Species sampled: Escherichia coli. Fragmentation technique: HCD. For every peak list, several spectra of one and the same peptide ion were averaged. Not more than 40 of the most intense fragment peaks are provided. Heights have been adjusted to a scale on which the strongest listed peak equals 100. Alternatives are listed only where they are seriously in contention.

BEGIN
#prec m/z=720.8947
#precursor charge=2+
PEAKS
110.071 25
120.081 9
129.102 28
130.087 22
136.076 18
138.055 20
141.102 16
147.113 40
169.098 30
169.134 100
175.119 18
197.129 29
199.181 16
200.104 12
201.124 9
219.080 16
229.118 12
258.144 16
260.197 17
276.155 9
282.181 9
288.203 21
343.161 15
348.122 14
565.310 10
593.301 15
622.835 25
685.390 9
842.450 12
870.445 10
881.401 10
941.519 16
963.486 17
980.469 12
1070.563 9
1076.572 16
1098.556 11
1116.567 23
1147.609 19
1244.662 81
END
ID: PVPALNQPGGIVEK plus a sodium ion in place of a proton (+21.982 Da), site not determined (0.90)
Protein's organism: Escherichia coli
Fragment ions:
y1-H2O 129.102
y1-NH3 130.087
internal-PA-CO 141.102
y1 147.113
internal-PA 169.098
a2 169.134
b2 197.129
internal-PAL 282.181
y12^2+ 622.835
y9 963.486
y10 1076.572
y11 1147.609
y12 1244.662